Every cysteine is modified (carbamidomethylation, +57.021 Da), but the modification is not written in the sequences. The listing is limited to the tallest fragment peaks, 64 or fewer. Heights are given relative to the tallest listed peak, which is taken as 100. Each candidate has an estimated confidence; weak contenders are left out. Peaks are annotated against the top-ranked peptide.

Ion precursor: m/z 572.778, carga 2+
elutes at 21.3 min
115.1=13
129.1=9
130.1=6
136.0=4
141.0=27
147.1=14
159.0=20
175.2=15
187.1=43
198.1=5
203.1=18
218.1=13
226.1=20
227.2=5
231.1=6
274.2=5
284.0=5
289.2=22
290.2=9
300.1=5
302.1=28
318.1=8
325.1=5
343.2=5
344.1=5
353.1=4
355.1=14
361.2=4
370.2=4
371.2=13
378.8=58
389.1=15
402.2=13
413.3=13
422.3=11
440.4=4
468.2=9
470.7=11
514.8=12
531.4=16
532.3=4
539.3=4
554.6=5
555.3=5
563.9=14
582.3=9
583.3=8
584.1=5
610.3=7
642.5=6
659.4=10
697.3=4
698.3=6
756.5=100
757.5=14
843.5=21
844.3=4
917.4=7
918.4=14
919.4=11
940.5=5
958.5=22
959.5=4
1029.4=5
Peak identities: 147.1 [y1], 218.1 [y2], 289.2 [y3], 402.2 [y4], 531.4 [y5], 659.4 [y6], 756.5 [y7], 378.8 [y7^2], 843.5 [y8], 422.3 [y8^2], 958.5 [y9], 187.1 [b2], 302.1 [b3], 389.1 [b4], 129.1 [y1-18], 940.5 [y9-18], 284.0 [b3-18], 371.2 [b4-18], 468.2 [b5-18], 159.0 [a2], 274.2 [a3], 361.2 [a4], 563.9 [precursor-18^2], 532.3 [y5 isotope], 757.5 [y7 isotope], 844.3 [y8 isotope], 959.5 [y9 isotope]
Peptide call: ADDSPQEIAAK, 99%
Molecular formula: C47H77N13O20 | Calculated monoisotopic mass: 1143.5408 Da | Bonds covered: 9 of 10

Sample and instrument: Species in the dataset: Rhizobium sp. Leaf68 and Sphingomonas sp. Leaf257. The peptides result from digestion with trypsin. Acquisition: HCD on Orbitrap Fusion. Fragment tolerance: 0.5 m/z.